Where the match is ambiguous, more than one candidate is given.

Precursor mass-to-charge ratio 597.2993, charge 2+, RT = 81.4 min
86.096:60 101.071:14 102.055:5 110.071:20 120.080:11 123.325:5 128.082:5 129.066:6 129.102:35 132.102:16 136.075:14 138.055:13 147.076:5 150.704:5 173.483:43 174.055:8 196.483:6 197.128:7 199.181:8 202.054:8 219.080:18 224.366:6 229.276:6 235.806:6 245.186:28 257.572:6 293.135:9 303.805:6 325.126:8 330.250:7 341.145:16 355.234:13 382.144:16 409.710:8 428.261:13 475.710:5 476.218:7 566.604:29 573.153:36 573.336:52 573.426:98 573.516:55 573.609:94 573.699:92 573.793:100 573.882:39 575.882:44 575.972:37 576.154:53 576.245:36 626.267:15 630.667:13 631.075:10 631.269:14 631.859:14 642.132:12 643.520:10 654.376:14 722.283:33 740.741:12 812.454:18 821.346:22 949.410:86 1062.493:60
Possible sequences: {"AM[Oxidation]YPDQVQLL": "99%"}
Modified residues: oxidation on M2
Formula: C53H84N12O17S
Mass error: +3.5 ppm
Matched intensity: 26%
Cleavages seen: 6 of 9
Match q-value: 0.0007
Taxon: Homo sapiens
Residues the ladder does not order: A1-M2, P4-Q6
Peak identities:
- 949.410: b8
- 1062.493: b9
- 86.096: imm(L/I)
- 722.283: b6
- 245.186: y2
- 821.346: b7
- 219.080: b2
- 812.454: y7
- 382.144: b3
- 132.102: y1
- 341.145: PDQ internal
- 136.075: imm(Y)
- 101.071: imm(Q)
- 355.234: y3-18

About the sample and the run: This sample is of Homo sapiens origin. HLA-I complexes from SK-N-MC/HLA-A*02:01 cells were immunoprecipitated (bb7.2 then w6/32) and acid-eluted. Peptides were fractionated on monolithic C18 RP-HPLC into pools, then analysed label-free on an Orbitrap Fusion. Sample details: run type: fraction series; strain: SK-N-MC expressing HLA-A*02:01; material: cells; health: Ewing sarcoma; treatment: untreated; extract: HLA class I peptides (bb7.2 immunoprecipitation); fraction: 6. Digestion enzyme: none used. Which instrument? Orbitrap Fusion.